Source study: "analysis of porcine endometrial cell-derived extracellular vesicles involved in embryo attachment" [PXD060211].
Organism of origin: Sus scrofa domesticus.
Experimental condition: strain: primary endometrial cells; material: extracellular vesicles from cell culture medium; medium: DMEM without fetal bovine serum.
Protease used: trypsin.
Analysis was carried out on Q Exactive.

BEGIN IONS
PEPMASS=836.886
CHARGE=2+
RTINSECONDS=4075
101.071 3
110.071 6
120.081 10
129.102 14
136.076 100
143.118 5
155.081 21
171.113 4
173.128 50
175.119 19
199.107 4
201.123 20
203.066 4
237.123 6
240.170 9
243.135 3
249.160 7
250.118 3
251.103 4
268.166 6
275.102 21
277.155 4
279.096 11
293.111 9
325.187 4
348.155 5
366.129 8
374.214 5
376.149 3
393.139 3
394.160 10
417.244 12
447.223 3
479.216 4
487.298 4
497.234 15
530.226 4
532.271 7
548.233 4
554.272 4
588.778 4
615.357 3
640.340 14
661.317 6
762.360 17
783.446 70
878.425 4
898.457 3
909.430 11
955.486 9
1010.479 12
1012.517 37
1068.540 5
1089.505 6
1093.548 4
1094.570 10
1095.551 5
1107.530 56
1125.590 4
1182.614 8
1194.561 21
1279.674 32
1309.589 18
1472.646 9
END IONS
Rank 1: SLYDSPTFTEDLER
Estimated confidence: very high, 99%
Theoretical neutral mass: 1671.7628 Da
Backbone bonds with an ion: 11 of 13
Measured neutral mass: 1671.757 Da
Order not fixed by the main ion series: S1-L2, L12-E13
Ions assigned: Imm-F 120.08, Imm-Y 136.08, internal-PT-CO 171.11, a2 173.13, y1 175.12, internal-PT 199.11, b2 201.12, internal-DS 203.07, internal-LE 243.14, internal-LY-CO 249.16, internal-YD-CO 251.10, internal-LY 277.16, internal-YD 279.10, internal-YDS 366.13, y3 417.24, internal-PTFT 447.22, b4 479.22, y8-NH3^2+ 497.23, y4 532.27, b5-H2O 548.23, y9^2+ 554.27, y10-H2O^2+ 588.78, y5 661.32, y6 762.36, y7 909.43, y8 1010.48, y9 1107.53, y10 1194.56, y11 1309.59, y12 1472.65